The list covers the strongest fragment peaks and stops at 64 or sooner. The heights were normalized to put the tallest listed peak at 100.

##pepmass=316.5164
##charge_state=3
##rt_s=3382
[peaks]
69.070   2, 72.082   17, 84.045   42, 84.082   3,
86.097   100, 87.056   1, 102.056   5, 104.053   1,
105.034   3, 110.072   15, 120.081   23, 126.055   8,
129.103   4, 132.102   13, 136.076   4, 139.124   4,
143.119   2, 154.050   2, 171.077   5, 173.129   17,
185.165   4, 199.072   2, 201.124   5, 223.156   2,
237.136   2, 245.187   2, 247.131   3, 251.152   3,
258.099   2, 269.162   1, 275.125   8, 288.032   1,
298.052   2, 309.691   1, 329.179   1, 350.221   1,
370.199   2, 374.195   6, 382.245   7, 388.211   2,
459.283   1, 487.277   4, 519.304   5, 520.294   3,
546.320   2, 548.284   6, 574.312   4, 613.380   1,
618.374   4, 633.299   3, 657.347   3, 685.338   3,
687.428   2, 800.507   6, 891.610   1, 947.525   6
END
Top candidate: ESLVHHIL [high, 99%]
Theoretical neutral mass: 946.5236 Da
Precursor mass error: +4.0 ppm
Backbone bonds with an ion: 5 of 7
From protein: DBH-like monooxygenase protein 1 (MOXD1, Q6UVY6)
Organism: Homo sapiens
Observed mass: 946.527 Da
Assignments:
ion	m/z
V immonium	72.08
E-H2O immonium	84.05
L/I immonium	86.10
a1	102.06
H immonium	110.07
y1	132.10
int(SL-CO)	173.13
b2-H2O	199.07
int(SL)	201.12
int(HI-CO)	223.16
int(VH)	237.14
y2	245.19
int(HH-CO)	247.13
int(HI)	251.15
int(HH)	275.13
y5^2+	309.69
int(LVH)	350.22
int(VHH)	374.20
y3	382.25
int(HHI)	388.21
int(LVHH)	487.28
y4	519.30
b5-H2O	548.28
y5	618.37
b6-H2O	685.34

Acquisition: Sample from Homo sapiens. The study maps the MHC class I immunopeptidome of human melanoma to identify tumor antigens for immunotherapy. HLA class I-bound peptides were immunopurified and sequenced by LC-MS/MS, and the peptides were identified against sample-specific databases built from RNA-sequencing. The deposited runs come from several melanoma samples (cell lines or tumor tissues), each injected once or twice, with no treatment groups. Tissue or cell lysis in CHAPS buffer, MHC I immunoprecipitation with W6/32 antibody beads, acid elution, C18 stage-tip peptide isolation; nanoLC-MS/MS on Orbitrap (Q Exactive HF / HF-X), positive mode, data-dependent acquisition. Conditions of this sample: extract: MHC class I immunoprecipitated peptides. Protease digestion: not performed.